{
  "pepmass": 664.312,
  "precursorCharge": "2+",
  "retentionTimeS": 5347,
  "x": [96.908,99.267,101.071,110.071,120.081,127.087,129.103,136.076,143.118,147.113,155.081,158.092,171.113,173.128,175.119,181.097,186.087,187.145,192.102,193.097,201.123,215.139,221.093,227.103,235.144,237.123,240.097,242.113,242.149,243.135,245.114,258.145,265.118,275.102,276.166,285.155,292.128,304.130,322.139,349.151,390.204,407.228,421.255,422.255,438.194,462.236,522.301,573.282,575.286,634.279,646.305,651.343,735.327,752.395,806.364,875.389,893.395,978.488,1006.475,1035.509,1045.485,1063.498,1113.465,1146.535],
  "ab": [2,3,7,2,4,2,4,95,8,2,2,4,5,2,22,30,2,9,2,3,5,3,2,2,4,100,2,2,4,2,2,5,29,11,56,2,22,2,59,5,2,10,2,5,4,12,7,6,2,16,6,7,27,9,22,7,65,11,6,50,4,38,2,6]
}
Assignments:
- y1 +R, 175.12
- y2 +T, 276.17
- y6, 634.28
- y7 +T, 735.33
- y8 +A, 806.36
- y9 +S, 893.40
- y10 +L, 1006.48
- y11 +G, 1063.50
- b2 +TY, 265.12
- b3 +G, 322.14
- y1-NH3, 158.09
- y9-H2O, 875.39
- y9-H2O^2, 438.19
- y11-H2O, 1045.49
- b3-H2O, 304.13
- b6-H2O, 575.29
- a2, 237.12
- internal GL-CO, 143.12
- internal GL, 171.11
- internal LS-CO, 173.13
- internal YG-CO, 193.10
- internal LS, 201.12
- internal YG, 221.09
- internal GLS, 258.15
- Y immonium, 136.08
Interpretation: TYGLSATGDADTR
Posterior probability: 99%
Modifications: none | Molecular formula: C54H86N16O23 | Calculated mass: 1326.6052 Da | Explained intensity: 69% | Cleavages seen: 8 of 12 | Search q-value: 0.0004 | Neutral mass: 1326.609 Da

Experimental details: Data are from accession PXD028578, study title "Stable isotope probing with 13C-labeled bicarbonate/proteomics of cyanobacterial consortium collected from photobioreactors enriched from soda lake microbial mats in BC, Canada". Organism(s): Phormidium sp. OSCR. Sample conditions: material: cell pellet; treatment: 13C-bicarbonate (2% 13C); setting: stirred photobioreactor, 16:8 h light:dark. Protease used: trypsin. Fragmentation was carried out by HCD, with Q Exactive as the instrument.